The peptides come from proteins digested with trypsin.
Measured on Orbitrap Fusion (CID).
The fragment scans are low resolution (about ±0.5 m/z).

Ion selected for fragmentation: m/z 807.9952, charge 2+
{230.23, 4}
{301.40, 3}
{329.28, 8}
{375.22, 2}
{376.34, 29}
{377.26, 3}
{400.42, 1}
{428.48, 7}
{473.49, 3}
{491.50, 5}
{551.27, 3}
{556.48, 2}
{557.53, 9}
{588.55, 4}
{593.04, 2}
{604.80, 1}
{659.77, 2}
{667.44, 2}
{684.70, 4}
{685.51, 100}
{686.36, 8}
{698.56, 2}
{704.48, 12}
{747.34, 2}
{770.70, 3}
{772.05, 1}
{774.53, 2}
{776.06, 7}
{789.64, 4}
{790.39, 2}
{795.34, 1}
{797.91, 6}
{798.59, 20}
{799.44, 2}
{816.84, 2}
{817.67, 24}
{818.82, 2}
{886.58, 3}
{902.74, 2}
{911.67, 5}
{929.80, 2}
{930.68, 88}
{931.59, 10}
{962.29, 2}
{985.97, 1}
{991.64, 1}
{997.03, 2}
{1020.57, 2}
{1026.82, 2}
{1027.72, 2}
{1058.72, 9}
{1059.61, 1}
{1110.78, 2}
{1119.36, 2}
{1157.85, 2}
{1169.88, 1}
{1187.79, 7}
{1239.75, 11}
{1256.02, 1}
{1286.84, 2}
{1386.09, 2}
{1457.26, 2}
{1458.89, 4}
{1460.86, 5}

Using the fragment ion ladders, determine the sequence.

Precursor record: m/z 807.9952 | charge 2+ | neutral mass 1613.976 Da.

From a start of water plus a proton (19.018), the y ions read from the C-terminal end:
y1 376.34: +357.32 = K(+229.16)
y2 491.50: +115.16 = D
y3 588.55: +97.05 = P
y4 685.51: +96.96 = P
y5 798.59: +113.08 = L/I
y6 911.67: +113.08 = L/I
y7 1058.72: +147.05 = F
y8 1187.79: +129.07 = E
y9 1286.84: +99.05 = V
Beyond the last y ion, up to the whole peptide (MH+): 328.14 = V with the terminal +229.16

b ions, from the N-terminus, starting at a proton (1.007):
b1 329.28: +328.27 = V with the terminal +229.16
b2 428.48: +99.20 = V
b3 557.53: +129.05 = E
b4 704.48: +146.95 = F
b5 817.67: +113.19 = L/I
b6 930.68: +113.01 = L/I
b7 1027.72: +97.04 = P
b9 1239.75: +212.03 = a gap (could be D + P, or L/I + V, in either order)
Remaining mass between the last b ion and MH+ - H2O: 357.22 = K(+229.16)

The peptide matched here is [+229.1629]-VVEFLLPPDK[+229.1629]; its mass is calculated as 1613.980 Da. Caveat: nothing in these steps tells L from I.

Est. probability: 0.99
Peaks accounted for:
m/z 301.40: a1
m/z 329.28: b1
m/z 376.34: y1
m/z 377.26: y1 13C
m/z 428.48: b2
m/z 473.49: y2-18
m/z 491.50: y2
m/z 557.53: b3
m/z 588.55: y3
m/z 685.51: y4
m/z 686.36: y4 13C
m/z 704.48: b4
m/z 789.64: a5
m/z 798.59: y5
m/z 799.44: y5 13C
m/z 817.67: b5
m/z 818.82: b5 13C
m/z 911.67: y6
m/z 930.68: b6
m/z 931.59: b6 13C
m/z 1027.72: b7
m/z 1058.72: y7
m/z 1059.61: y7 13C
m/z 1187.79: y8
m/z 1239.75: b9
m/z 1286.84: y9